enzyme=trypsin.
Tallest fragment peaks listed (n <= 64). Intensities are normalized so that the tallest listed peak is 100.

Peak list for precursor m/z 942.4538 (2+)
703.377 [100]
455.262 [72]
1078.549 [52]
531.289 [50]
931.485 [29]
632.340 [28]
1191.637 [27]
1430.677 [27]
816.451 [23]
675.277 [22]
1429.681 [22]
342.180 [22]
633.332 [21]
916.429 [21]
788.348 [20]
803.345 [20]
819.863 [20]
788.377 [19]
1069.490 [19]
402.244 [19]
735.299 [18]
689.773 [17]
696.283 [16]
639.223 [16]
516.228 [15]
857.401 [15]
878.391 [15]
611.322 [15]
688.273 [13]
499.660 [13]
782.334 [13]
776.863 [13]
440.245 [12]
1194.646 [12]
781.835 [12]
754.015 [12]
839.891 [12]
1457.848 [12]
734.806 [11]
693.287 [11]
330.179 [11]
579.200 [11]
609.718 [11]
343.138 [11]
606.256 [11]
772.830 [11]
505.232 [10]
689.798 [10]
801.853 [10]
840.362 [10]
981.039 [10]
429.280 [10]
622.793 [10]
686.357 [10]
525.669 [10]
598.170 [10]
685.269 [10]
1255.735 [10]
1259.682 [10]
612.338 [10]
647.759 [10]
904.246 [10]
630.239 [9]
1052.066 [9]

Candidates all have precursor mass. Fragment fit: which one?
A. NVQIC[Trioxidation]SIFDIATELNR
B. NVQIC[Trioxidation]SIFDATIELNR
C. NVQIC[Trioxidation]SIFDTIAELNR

Candidate A, NVQIC[Trioxidation]SIFDIATELNR. Per candidate, the matched b and y ions number 13 for A, 11 for B and 11 for C.

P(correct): 0.90
Peaks accounted for: 342.18 b3; 402.24 y3; 455.26 b4; 531.29 y4; 606.26 b5; 632.34 y5; 675.28 b6-18; 686.36 y6-17; 693.29 b6; 703.38 y6; 788.35 b7-18; 816.45 y7; 931.49 y8; 1078.55 y9; 1191.64 y10; 1429.68 y12; 1430.68 y12 M+1